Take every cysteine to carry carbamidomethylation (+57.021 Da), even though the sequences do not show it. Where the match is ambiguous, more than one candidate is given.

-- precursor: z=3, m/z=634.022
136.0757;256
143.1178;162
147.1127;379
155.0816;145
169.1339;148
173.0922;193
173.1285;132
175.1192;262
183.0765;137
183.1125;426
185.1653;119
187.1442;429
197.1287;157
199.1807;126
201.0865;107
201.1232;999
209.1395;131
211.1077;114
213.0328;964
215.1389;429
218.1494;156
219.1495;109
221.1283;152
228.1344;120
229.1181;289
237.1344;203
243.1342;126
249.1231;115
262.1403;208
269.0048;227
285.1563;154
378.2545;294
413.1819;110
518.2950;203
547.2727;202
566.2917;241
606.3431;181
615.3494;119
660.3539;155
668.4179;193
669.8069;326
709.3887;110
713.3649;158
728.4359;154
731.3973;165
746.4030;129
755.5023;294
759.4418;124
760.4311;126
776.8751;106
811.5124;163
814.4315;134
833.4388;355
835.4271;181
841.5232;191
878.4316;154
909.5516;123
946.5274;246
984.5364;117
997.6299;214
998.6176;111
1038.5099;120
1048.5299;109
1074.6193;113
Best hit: KLVVNNIAGIEEVNM(+15.99)IK
How sure: probable
Competing matches: none in contention
Modified residues: oxidation on M15 | Molecular formula: C83H146N22O26S | Protein match: Transcription factor BTF3 homolog 4 (btf3l4, Q6PC91) | Precursor neutral mass: 1899.044 Da | Order taken from the database: K1-N6, I7-A8, E11-I16
Ion assignments: y1 = 147.1127; b6 = 668.4179; y7 = 878.4316; y7-CH4SO = 814.4315; b9 = 909.5516; y9-CH4SO = 984.5364; y9 = 1048.5299
Probably co-isolated: EVDLDDHKLSLDELTR, charge 3, m/z 633.32; its peaks: y1 = 175.1192; b2 = 229.1181; y4 = 518.2950; y6 = 746.4030; y7 = 833.4388; y9 = 1074.6193

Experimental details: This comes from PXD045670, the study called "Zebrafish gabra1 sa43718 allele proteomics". Sample origin: Danio rerio. Sample conditions: material: whole brain homogenate. The protease here was trypsin. The data come from Q Exactive.